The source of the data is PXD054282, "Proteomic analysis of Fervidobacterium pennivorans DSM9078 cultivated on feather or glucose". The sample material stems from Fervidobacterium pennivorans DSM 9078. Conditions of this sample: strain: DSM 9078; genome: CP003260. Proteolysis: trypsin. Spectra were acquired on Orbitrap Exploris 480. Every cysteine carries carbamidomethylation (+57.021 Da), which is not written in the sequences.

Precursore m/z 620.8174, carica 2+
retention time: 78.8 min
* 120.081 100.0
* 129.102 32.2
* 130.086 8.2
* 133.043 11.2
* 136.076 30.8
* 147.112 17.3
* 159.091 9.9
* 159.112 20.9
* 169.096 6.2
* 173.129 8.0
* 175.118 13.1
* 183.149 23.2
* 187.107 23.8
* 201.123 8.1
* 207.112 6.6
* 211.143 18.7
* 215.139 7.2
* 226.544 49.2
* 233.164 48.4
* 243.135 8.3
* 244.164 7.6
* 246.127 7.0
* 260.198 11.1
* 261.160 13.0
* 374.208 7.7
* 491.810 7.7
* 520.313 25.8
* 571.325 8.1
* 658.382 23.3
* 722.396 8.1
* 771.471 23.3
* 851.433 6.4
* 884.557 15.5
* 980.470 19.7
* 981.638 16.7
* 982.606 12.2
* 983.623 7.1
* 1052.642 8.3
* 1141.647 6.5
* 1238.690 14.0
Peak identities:
immonium F: 120.081
y1-18: 129.102
y1-17: 130.086
immonium Y: 136.076
y1: 147.112
internal AP: 169.096
internal LE-28: 215.139
a2: 233.164
internal LE: 243.135
y2: 260.198
b2: 261.160
internal PYL: 374.208
y4: 520.313
y6: 722.396
y7: 851.433
y8: 980.470
Peptide: FLEEMAPYLK (confident, 99%)
Modified residues: none | Precursor error: -0.6 ppm | Intensity explained: 50% | Protein match: Uncharacterized protein (Ferpe_0254, H9UA57) | Protein positions: 102-111 | Taxon: Fervidobacterium pennivorans | Order taken from the database: F1-L2, M5-A6, P7-Y8